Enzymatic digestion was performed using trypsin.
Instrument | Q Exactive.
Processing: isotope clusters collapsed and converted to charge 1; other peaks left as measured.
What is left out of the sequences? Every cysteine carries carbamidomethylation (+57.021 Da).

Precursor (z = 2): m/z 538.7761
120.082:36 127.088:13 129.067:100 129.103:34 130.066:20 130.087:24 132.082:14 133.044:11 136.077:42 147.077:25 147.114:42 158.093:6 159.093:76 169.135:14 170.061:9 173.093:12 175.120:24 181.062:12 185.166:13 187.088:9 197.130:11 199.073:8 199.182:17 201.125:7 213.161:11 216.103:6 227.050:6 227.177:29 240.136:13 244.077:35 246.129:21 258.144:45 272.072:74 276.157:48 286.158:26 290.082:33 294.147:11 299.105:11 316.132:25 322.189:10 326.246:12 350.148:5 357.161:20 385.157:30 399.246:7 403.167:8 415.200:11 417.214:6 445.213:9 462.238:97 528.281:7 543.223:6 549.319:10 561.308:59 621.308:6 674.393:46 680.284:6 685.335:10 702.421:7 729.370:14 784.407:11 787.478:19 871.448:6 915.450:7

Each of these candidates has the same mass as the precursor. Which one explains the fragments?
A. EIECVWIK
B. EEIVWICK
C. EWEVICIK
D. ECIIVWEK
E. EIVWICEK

The answer is ECIIVWEK, option D. b and y ions matched to peaks: 1 for A, 1 for B, 2 for C, 8 for D and 3 for E.

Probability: 99%
Matched peaks: y1 (147.114) | y2 (276.157) | y3 (462.238) | y4 (561.308) | y5 (674.393) | y6 (787.478) | b2 (290.082) | b3 (403.167) | y1-H2O (129.103) | y1-NH3 (130.087) | y2-H2O (258.144) | y3-NH3 (445.213) | b2-H2O (272.072) | b3-H2O (385.157) | int IV-CO (185.166) | int II-CO (199.182) | int IV (213.161) | int II (227.177) | int VW (286.158) | int WE (316.132) | int IIV (326.246) | int VWE (415.200) | imm(C(cam)) (133.044) | imm(W) (159.093)